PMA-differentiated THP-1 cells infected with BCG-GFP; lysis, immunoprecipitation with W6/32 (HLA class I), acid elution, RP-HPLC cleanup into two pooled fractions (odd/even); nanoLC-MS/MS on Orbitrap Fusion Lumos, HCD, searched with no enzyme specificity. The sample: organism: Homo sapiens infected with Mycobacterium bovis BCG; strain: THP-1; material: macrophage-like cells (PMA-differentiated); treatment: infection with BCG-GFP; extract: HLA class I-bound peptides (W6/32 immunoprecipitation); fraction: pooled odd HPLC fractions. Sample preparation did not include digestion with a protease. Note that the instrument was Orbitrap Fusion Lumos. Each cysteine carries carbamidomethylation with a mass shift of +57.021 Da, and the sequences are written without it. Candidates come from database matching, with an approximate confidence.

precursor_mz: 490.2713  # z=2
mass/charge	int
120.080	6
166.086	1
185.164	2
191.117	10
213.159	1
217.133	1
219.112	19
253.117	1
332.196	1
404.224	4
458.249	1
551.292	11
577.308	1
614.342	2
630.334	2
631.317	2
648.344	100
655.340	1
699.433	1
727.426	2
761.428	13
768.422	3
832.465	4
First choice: FALPFGRTA
How sure: 99%
Elemental formula: C47H70N12O11
Error: -0.7 ppm
Matched intensity: 91%
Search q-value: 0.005
Identified fragments: 120.080 imm F; 191.117 a2; 219.112 b2; 332.196 b3; 404.224 y4; 458.249 internal PFGR; 551.292 y5; 630.334 y6-18; 631.317 y6-17; 648.344 y6; 761.428 y7; 832.465 y8